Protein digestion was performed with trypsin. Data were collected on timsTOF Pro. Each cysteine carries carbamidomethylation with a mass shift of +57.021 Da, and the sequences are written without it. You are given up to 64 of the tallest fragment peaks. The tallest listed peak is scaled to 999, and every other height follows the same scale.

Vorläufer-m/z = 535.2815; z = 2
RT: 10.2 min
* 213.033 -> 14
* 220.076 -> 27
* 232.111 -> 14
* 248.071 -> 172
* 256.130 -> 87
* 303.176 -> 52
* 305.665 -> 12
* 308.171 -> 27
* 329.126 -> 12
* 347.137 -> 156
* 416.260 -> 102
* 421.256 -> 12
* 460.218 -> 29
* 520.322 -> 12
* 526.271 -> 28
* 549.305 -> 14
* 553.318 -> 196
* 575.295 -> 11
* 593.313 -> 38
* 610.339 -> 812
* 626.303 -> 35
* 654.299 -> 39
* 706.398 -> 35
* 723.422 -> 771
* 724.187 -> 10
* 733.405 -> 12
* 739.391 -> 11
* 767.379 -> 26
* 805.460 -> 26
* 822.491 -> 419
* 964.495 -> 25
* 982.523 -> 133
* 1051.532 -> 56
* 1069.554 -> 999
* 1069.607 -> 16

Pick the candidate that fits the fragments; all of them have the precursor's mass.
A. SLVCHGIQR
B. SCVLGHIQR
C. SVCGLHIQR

Pick B, SCVLGHIQR. Tally of matched b and y ions: 7 for A, 12 for B and 8 for C.

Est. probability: 0.99
Ion assignments:
220.076 a2
248.071 b2
303.176 y2
308.171 internal LGH
329.126 b3-H2O
347.137 b3
416.260 y3
421.256 internal LGHI
460.218 b4
526.271 prec-H2O^2+
553.318 y4
593.313 y5-NH3
610.339 y5
626.303 a6
654.299 b6
706.398 y6-NH3
723.422 y6
739.391 a7
767.379 b7
805.460 y7-NH3
822.491 y7
982.523 y8
1069.554 prec